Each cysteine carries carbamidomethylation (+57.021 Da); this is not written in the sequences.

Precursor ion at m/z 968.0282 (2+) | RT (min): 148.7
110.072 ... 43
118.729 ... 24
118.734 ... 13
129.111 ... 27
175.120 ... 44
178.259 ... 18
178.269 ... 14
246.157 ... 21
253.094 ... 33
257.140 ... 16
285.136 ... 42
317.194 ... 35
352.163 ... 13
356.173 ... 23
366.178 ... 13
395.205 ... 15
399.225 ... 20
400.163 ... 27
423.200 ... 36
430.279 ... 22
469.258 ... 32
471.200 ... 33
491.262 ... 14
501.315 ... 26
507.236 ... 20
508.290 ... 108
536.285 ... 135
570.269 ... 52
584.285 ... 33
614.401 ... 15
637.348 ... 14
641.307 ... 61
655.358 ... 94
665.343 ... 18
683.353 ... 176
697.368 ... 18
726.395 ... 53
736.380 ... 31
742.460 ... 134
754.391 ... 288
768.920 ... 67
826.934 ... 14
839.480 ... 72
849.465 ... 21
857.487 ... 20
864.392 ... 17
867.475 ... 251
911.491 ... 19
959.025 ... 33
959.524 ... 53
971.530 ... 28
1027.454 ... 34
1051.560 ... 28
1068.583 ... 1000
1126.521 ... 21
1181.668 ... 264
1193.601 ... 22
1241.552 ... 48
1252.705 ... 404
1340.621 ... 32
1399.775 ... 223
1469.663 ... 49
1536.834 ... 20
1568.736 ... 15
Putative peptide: IGLDHFALPNDQLALAAR
Match probability: 99%
Molecular formula: C87H139N25O25
Calculated monoisotopic mass: 1934.0374 Da
Explained intensity: 88%
Backbone bonds with an ion: 15 of 17
Protein: Coproporphyrinogen-III oxidase (RHE_PD00300, Q8KLH9)
Location: 281-298
Taxon: Rhizobium etli
Observed mass: 1934.042 Da
Stretches of unproven order: G2-D4
Identified fragments: immonium H 110.072 | y1 175.120 | y2 246.157 | internal DH 253.094 | internal HF-CO 257.140 | internal HF 285.136 | y3 317.194 | internal HFA 356.173 | internal LDH 366.178 | b4 399.225 | internal DHF 400.163 | internal GLDH 423.200 | y4 430.279 | internal HFAL 469.258 | internal DHFA 471.200 | y5 501.315 | a5 508.290 | b5 536.285 | y6 614.401 | a6 655.358 | b6-H2O 665.343 | b6 683.353 | a7 726.395 | b7-H2O 736.380 | y7 742.460 | b7 754.391 | y14²⁺ 768.920 | y8-H2O 839.480 | b8-H2O 849.465 | y8 857.487 | b8 867.475 | y17²⁺ 911.491 | prec-H2O²⁺ 959.025 | prec-NH3²⁺ 959.524 | y9 971.530 | y10-NH3 1051.560 | y10 1068.583 | y11 1181.668 | b11 1193.601 | y12 1252.705 | y13 1399.775 | y14 1536.834

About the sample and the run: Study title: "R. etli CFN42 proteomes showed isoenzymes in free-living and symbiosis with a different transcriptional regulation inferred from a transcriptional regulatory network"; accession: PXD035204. The sample was sourced from Rhizobium etli CFN 42. The sample: strain: CFN42; material: free-living cells; setting: free-living culture; time: 6 h growth; medium: minimal medium with ammonium chloride and succinate. Cleaved with trypsin. Setup: LTQ, HCD.